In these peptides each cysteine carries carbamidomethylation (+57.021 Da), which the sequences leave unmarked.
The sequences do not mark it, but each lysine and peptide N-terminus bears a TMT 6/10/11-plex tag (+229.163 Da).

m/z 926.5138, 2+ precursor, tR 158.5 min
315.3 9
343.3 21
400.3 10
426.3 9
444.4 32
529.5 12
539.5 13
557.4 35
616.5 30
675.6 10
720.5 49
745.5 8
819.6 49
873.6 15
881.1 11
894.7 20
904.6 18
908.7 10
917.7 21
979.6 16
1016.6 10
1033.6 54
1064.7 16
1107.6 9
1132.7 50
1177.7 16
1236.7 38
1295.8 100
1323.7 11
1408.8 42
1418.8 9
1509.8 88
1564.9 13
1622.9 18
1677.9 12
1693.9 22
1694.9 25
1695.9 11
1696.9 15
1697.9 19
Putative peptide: LTIYVCQESLQLR 0.99
Molecular formula: C79[13C]4H139N20[15N]O24S | Monoisotopic mass: 1851.0127 Da | Mass error: +0.2 ppm | Share of listed intensity explained: 77% | Backbone bonds with an ion: 11 of 12 | Taxon: Homo sapiens | Order taken from the database: L10-Q11
Fragment annotation: y10 at 1295.8; y12 at 1509.8; y8 at 1033.6; y9 at 1132.7; b5 at 819.6; b4 at 720.5; y11 at 1408.8; b8 at 1236.7; b3 at 557.4; b2 at 444.4; y5 at 616.5; precursor-H2O++ at 917.7; b1 at 343.3; b6 at 979.6; y7 at 873.6; b11 at 1564.9; b3-H2O at 539.5; y4 or a3 at 529.5; b12 at 1677.9; b9 at 1323.7; y8-NH3 at 1016.6; b10-H2O at 1418.8; b7 at 1107.6; a1 at 315.3; b2-H2O at 426.3; y6 at 745.5

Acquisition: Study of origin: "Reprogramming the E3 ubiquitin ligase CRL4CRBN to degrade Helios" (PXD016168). The sample originates from Homo sapiens. The sample: run type: fraction series; strain: Jurkat; material: cells; health: T-cell acute lymphoblastic leukemia cell line; time: 4 hours; tmt channels: vehicle (DMSO) x3, ALV1 1 µM, ALV2 1 µM; fraction: 22. Cleavage enzyme: trypsin. Run on Orbitrap Fusion Lumos, fragmented with CID. MS2 resolution: low (0.5 m/z tolerance).